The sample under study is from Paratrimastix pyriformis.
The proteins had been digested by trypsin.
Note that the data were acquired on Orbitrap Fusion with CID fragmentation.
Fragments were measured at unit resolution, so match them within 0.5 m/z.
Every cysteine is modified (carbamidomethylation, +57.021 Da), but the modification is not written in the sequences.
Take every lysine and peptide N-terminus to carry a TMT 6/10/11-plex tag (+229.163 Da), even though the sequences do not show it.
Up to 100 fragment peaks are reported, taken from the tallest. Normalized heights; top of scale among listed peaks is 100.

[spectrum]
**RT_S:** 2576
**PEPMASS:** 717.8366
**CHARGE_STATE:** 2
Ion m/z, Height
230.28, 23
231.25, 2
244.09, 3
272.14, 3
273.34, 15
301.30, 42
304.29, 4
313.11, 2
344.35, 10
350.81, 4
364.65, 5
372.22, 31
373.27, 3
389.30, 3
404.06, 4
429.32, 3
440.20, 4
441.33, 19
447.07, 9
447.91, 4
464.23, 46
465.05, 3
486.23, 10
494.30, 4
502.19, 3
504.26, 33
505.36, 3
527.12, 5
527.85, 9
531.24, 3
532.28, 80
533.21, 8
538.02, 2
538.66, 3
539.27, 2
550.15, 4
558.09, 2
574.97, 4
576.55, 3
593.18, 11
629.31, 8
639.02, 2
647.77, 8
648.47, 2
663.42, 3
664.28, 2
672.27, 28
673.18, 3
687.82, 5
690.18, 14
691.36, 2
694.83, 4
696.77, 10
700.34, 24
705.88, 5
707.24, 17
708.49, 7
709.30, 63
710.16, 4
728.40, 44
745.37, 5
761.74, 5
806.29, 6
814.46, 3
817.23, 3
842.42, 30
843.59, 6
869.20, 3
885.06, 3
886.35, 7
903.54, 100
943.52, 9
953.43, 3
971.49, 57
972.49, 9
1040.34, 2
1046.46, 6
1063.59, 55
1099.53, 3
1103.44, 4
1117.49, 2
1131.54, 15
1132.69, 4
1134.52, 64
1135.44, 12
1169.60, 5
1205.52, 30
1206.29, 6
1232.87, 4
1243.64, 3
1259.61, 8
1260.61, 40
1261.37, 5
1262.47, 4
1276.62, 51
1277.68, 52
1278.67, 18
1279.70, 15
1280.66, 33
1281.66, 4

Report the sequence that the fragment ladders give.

The precursor ion (m/z 717.8366, charge 2+) has a neutral mass of 1433.659 Da.

With water plus a proton (19.018) as the starting point, the y ladder from the C-terminus reads:
y2 304.29: +285.27 = a gap, perhaps E + R, or V + W
y3 464.23: +159.94 = C(+57.02)
y4 593.18: +128.95 = E
y5 707.24: +114.06 = N
y6 806.29: +99.05 = V
y7 903.54: +97.25 = P
y8 1063.59: +160.05 = C(+57.02)
y9 1134.52: +70.93 = A
Intact peptide (MH+) less the final y ion: 300.15 = A with the terminal +229.16

b series, N-terminal residue first, counted from a proton (1.007):
b1 301.30: +300.29 = A with the terminal +229.16
b2 372.22: +70.92 = A
b3 532.28: +160.06 = C(+57.02)
b4 629.31: +97.03 = P
b5 728.40: +99.09 = V
b6 842.42: +114.02 = N
b7 971.49: +129.07 = E
b8 1131.54: +160.05 = C(+57.02)
b9 1260.61: +129.07 = E
Remainder from the last b ion to MH+ minus water: 156.05 = R

AACPVNECER, calculated mass 1433.659 Da, is the peptide that was matched.

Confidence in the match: 0.99
Peak labels: {"273.34": "a1", "301.30": "b1", "304.29": "y2", "344.35": "a2", "372.22": "b2", "373.27": "b2 M+1", "464.23": "y3", "465.05": "y3 M+1", "504.26": "a3", "532.28": "b3", "533.21": "b3 M+1", "593.18": "y4", "629.31": "b4", "690.18": "y5-NH3", "691.36": "y5-NH3 M+1", "707.24": "y5", "728.40": "b5", "806.29": "y6", "814.46": "a6", "842.42": "b6", "843.59": "b6 M+1", "886.35": "y7-NH3", "903.54": "y7", "943.52": "a7", "953.43": "b7-H2O", "971.49": "b7", "972.49": "b7 M+1", "1046.46": "y8-NH3", "1063.59": "y8", "1117.49": "y9-NH3", "1131.54": "b8", "1132.69": "b8 M+1", "1134.52": "y9", "1135.44": "y9 M+1", "1243.64": "b9-NH3", "1260.61": "b9"}